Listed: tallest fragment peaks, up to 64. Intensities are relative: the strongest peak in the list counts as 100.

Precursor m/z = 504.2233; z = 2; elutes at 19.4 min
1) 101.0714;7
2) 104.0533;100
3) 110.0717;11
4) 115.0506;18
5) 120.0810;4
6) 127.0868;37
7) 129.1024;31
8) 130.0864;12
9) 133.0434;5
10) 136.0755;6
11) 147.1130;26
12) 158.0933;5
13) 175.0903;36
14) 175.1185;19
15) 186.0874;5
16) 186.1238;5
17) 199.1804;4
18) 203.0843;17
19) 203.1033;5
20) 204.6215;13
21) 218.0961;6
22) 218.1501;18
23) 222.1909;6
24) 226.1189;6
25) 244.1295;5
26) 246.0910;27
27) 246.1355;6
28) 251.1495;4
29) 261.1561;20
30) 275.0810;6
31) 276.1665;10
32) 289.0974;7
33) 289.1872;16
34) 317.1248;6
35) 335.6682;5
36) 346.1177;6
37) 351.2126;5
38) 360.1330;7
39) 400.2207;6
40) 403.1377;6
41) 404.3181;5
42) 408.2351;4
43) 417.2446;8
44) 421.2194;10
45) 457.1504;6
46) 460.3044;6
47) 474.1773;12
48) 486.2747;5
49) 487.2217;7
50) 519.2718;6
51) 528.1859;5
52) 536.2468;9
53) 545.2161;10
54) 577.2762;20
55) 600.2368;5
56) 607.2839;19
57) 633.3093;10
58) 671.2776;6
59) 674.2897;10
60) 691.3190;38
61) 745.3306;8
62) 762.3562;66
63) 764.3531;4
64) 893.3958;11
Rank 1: [Carbamyl]-AMANC[Carbamidomethyl]QAAK
Certainty: 0.99
PTMs: carbamylation on the N-terminus and carbamidomethylation on C5; Calculated mass: 1006.4324 Da; Share of listed intensity explained: 66%; Backbone bonds with an ion: 8 of 8; Neutral mass: 1006.432 Da
Peak assignments:
- immonium M, 104.0533
- y_7, 762.3562
- y_6, 691.3190
- MA-CO internal, 175.0903
- y_1-H2O, 129.1024
- b_2, 246.0910
- y_1, 147.1130
- y_5, 577.2762
- b_1, 115.0506
- y_2, 218.1501
- MA internal, 203.0843
- y_3, 289.1872
- ANC[Carbamidomethyl]Q internal, 474.1773
- y_1-NH3, 130.0864
- y_8, 893.3958
- y_6-NH3, 674.2897
- y_7-NH3, 745.3306
- y_4, 417.2446
- immonium Q, 101.0714
- C[Carbamidomethyl]QA internal, 360.1330
- C[Carbamidomethyl]Q internal, 289.0974
- b_3, 317.1248
- ANC[Carbamidomethyl] internal, 346.1177
- y_4-NH3, 400.2207
- NC[Carbamidomethyl] internal, 275.0810
- NC[Carbamidomethyl]Q internal, 403.1377
- a_2, 218.0961
- AN internal, 186.0874
- AN-CO internal, 158.0933
- immonium C(cam), 133.0434

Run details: The biological source of the sample is Homo sapiens. Enzymatic digestion was performed using trypsin. Fragment ions were generated by HCD.